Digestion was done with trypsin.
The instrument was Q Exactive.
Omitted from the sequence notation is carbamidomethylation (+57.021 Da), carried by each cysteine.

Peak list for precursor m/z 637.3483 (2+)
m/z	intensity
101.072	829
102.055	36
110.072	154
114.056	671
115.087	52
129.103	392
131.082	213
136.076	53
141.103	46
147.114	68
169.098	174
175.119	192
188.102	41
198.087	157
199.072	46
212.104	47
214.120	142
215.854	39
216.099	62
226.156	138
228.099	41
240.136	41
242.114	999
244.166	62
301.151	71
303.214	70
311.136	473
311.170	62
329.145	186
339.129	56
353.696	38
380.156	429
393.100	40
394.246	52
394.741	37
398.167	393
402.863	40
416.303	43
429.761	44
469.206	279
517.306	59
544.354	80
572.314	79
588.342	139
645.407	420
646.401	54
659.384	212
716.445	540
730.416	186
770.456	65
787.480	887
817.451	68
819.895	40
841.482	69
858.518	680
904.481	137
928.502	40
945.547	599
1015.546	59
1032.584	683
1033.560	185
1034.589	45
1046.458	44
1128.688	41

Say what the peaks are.
  101.072 immonium Q
  114.056 b1
  129.103 y1-H2O
  147.114 y1
  188.102 internal QS-CO
  198.087 internal QS-H2O
  214.120 a2
  216.099 internal QS
  242.114 b2
  301.151 a3
  303.214 y2
  311.136 b3-H2O
  329.145 b3
  394.246 y7^2
  398.167 b4-H2O
  416.303 y3
  429.761 y8^2
  469.206 b5-H2O
  544.354 y4
  572.314 y11-NH3^2
  645.407 y5
  716.445 y6
  770.456 y7-NH3
  787.480 y7
  841.482 y8-NH3
  858.518 y8
  945.547 y9
  1015.546 y10-NH3
  1032.584 y10

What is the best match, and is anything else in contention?
[+42.0106]-AQSSAAATQLRK
Estimated probability: 99%

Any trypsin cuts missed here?
Yes, 1; the enzyme did not cut after R11.

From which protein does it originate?
Ubiquitin-conjugating enzyme E2 2 (NCU07264, Q7S951), residues 2 to 13.

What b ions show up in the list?
b1, b2 and b3.

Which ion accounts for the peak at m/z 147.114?
m/z 147.114 = y1; the last residue (K), charge 1+.